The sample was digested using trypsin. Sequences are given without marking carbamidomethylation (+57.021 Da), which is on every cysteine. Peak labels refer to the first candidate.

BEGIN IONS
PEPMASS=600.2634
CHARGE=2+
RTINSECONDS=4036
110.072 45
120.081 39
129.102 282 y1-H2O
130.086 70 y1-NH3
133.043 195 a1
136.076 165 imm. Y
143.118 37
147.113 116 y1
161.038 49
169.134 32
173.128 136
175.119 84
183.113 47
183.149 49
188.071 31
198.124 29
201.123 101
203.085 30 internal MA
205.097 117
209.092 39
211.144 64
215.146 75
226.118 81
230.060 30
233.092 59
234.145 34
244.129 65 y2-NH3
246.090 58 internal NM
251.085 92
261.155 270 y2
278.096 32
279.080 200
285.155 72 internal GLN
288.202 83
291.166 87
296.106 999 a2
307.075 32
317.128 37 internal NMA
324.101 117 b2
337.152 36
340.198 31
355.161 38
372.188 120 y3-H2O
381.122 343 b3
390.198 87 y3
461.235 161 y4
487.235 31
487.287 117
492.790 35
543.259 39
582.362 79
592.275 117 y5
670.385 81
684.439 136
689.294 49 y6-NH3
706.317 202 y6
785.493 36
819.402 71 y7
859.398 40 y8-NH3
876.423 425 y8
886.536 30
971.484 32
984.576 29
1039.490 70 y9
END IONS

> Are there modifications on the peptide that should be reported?
No modification to report.

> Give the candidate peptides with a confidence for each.
CYGLNMAENK
Posterior probability: 0.99

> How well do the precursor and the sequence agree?
Error +1.0 ppm vs. calculated m/z 600.2628.

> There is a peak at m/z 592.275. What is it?
mz=592.275; ion=y5; description=the last 5 residues (MAENK), charge 1+